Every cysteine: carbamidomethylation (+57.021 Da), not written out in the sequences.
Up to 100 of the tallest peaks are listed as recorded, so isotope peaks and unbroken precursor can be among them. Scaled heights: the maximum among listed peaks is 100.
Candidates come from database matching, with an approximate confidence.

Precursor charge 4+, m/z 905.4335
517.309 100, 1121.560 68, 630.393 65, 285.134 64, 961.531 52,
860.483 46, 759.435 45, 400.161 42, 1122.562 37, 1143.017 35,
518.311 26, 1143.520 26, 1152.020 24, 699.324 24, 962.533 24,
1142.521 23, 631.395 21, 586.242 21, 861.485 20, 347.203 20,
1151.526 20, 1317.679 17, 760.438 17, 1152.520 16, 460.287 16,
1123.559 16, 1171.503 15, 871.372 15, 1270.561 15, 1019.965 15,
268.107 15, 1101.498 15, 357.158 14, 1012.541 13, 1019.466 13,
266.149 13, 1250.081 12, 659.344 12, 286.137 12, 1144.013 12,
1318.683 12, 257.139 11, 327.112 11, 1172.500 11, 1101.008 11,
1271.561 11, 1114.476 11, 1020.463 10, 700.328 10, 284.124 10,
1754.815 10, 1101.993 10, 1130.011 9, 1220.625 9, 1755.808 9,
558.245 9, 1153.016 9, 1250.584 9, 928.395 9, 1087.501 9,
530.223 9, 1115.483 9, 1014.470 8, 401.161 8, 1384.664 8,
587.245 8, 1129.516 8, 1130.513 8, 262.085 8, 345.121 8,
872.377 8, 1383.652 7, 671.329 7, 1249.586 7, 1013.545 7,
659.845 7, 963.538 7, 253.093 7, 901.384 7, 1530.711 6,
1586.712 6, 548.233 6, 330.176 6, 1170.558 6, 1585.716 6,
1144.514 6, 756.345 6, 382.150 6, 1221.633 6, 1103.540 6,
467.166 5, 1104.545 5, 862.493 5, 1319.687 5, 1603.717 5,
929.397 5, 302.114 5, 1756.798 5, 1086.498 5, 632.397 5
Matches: {"FHDWLGDGWGVLFSHPADYTPVCTTELGLTAR": "99%"}
Modifications: only the fixed ones
Chemical formula: C166H236N42O48S
Protein's organism: Cupriavidus metallidurans
Observed mass: 3617.705 Da
Peaks accounted for: 347.203 is y3; 460.287 is y4; 517.309 is y5; 630.393 is y6; 759.435 is y7; 860.483 is y8; 961.531 is y9; 1121.560 is y10; 1220.625 is y11; 1317.679 is y12; 659.344 is y12²⁺; 285.134 is b2; 400.161 is b3; 586.242 is b4; 699.324 is b5; 756.345 is b6; 871.372 is b7; 928.395 is b8; 1114.476 is b9; 1171.503 is b10; 1270.561 is b11; 1383.652 is b12; 1530.711 is b13; 1754.815 is b15; 1019.466 is b18²⁺; 1151.526 is b20²⁺; 1249.586 is b22²⁺; 330.176 is y3-NH3; 382.150 is b3-H2O; 1142.521 is b20-H2O²⁺; 257.139 is a2; 558.245 is a4; 671.329 is a5; 253.093 is int HD; 262.085 is int CT; 284.124 is int PAD; 286.137 is int LGD; 302.114 is int DW; 357.158 is int PVC; 548.233 is int PADYT; 401.161 is b3 iso1; 518.311 is y5 iso1; 587.245 is b4 iso1; 631.395 is y6 iso1; 632.397 is y6 iso2; 659.845 is y12²⁺ iso1; 700.328 is b5 iso1; 760.438 is y7 iso1; 861.485 is y8 iso1; 862.493 is y8 iso2; 872.377 is b7 iso1; 929.397 is b8 iso1; 962.533 is y9 iso1; 963.538 is y9 iso2; 1019.965 is b18²⁺ iso1; 1020.463 is b18²⁺ iso2; 1115.483 is b9 iso1; 1122.562 is y10 iso1; 1123.559 is y10 iso2; 1143.017 is b20-H2O²⁺ iso1; 1143.520 is b20-H2O²⁺ iso2; 1144.013 is b20-H2O²⁺ iso3; 1152.020 is b20²⁺ iso1; 1152.520 is b20²⁺ iso2; 1153.016 is b20²⁺ iso3; 1172.500 is b10 iso1; 1221.633 is y11 iso1; 1250.081 is b22²⁺ iso1; 1250.584 is b22²⁺ iso2; 1271.561 is b11 iso1; 1318.683 is y12 iso1; 1319.687 is y12 iso2; 1384.664 is b12 iso1; 1755.808 is b15 iso1; 1756.798 is b15 iso2

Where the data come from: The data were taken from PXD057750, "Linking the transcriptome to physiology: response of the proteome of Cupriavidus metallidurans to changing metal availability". Taxon: Cupriavidus metallidurans CH34. Conditions of this sample: medium: Tris-buffered mineral salt medium with sodium gluconate. The protease here was trypsin. Mass spectrometer Orbitrap Exploris 480, fragmentation HCD.